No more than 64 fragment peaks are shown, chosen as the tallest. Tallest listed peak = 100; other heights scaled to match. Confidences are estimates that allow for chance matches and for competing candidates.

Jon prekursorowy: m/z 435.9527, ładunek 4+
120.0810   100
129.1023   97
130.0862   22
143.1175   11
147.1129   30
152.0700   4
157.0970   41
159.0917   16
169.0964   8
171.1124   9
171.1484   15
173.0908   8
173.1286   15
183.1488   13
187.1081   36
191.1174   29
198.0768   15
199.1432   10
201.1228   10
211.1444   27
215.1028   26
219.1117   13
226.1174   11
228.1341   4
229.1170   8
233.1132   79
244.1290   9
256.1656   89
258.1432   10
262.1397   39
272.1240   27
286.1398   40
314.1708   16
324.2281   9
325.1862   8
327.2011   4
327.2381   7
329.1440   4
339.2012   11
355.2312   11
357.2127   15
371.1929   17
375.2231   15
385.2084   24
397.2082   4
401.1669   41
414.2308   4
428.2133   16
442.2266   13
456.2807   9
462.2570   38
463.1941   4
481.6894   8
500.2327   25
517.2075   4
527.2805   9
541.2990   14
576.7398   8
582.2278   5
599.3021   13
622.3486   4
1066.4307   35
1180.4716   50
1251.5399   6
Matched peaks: 147.11 = y1; 262.14 = y2; 375.22 = y3; 462.26 = y4; 219.11 = b2; 1066.43 = b9; 1180.47 = b10; 129.10 = y1-H2O; 130.09 = y1-NH3; 244.13 = y2-H2O; 357.21 = y3-H2O; 191.12 = a2; 325.19 = PLN internal; 120.08 = imm(F); 159.09 = imm(W)
Peptide: FAPLNSWPDNVSLDK plus a calcium ion in place of two protons (+37.947 Da), site not determined (very likely)
Protein: Catalase-peroxidase (katG, A0A2J8CR15) | Protein's organism: Verticillium dahliae

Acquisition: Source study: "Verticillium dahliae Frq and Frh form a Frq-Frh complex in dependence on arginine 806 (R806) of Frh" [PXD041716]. The sample derives from Verticillium dahliae JR2. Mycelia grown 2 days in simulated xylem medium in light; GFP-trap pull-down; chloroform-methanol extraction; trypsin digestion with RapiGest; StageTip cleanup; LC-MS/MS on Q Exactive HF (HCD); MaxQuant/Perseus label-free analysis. Sample details: strain: JR2; material: mycelium; medium: simulated xylem medium; time: 2 days; extract: GFP pull-down eluate. Proteins were subjected to digestion with trypsin. Analysis was carried out on Q Exactive HF. Charge deconvolution was applied to those fragments whose charge was readable.